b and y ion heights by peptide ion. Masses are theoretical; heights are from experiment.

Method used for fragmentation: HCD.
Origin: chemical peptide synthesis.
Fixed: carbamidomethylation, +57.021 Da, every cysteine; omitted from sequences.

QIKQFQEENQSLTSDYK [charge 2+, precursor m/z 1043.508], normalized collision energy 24
147.113 66 y1
242.150 95 b2
310.176 649 y2
370.245 88 b3
425.203 88 y3
498.303 158 b4
512.235 189 y4
613.283 264 y5
645.372 99 b5
726.367 88 y6
773.430 53 b6
813.399 224 y7
858.889 28 y14++
888.924 101 b15++
902.473 68 b7
922.937 999 y15++
941.457 74 y8
970.455 115 b16++
979.479 137 y16++
1031.516 65 b8
1055.500 190 y9
1145.559 61 b9
1184.543 178 y10
1273.617 52 b10
1313.586 186 y11
1360.649 29 b11
1441.644 198 y12
1473.733 98 b12
1574.781 60 b13
1588.713 326 y13
1716.771 222 y14
1776.840 223 b15
1844.866 53 y15

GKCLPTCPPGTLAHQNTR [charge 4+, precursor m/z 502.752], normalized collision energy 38
175.119 582 y1
186.124 255 b2
328.167 92 y5++
346.154 205 b3
365.528 143 y10+++
390.210 163 y3
397.879 186 y11+++
420.228 123 y7++
459.238 467 b4
499.262 305 y9++
518.268 427 y4
547.789 999 y10++
596.315 993 y11++
655.327 594 y5
657.339 163 b6
676.330 106 y12++
677.336 99 b13++
726.364 642 y6
839.448 262 y7
940.496 158 y8
997.517 277 y9
1094.570 304 y10

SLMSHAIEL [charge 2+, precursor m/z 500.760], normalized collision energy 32
132.102 942 y1
201.123 611 b2
556.255 259 b5
582.325 90 y5
627.292 999 b6
740.376 446 b7
800.397 372 y7
869.419 345 b8

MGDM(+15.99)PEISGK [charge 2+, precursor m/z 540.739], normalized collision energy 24
147.113 46 y1
189.069 144 b2
204.134 88 y2
291.166 350 y3
304.096 303 b3
389.194 92 y7++
404.250 120 y4
446.708 189 y8++
451.132 430 b4
475.218 192 y9++
533.293 26 y5
548.184 15 b5
630.346 999 y6
677.227 63 b6
777.381 188 y7
790.311 135 b7
877.343 30 b8
892.408 217 y8
934.365 17 b9
949.430 722 y9

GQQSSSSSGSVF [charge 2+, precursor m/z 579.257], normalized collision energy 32
166.086 999 y1
186.087 217 b2
265.155 160 y2
314.146 108 b3
401.178 64 b4
488.210 61 b5
575.242 49 b6
662.274 48 b7
806.328 40 b9
893.360 67 b10
992.428 59 b11

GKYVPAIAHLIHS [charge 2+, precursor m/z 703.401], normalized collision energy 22
186.124 149 b2
243.109 182 y2
349.187 105 b3
448.255 600 b4
479.777 72 y9++
610.843 90 y11++
650.880 460 b12++
677.373 80 y6
958.547 999 y9
1057.615 105 y10
1163.693 118 b11

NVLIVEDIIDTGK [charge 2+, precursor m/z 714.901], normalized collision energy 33
147.113 55 y1
204.134 62 y2
214.119 999 b2
305.182 250 y3
327.203 900 b3
420.209 277 y4
440.287 153 b4
533.293 181 y5
539.355 25 b5
646.377 154 y6
761.404 166 y7
890.447 355 y8
989.515 831 y9
1102.599 553 y10
1215.683 538 y11
1225.667 14 b11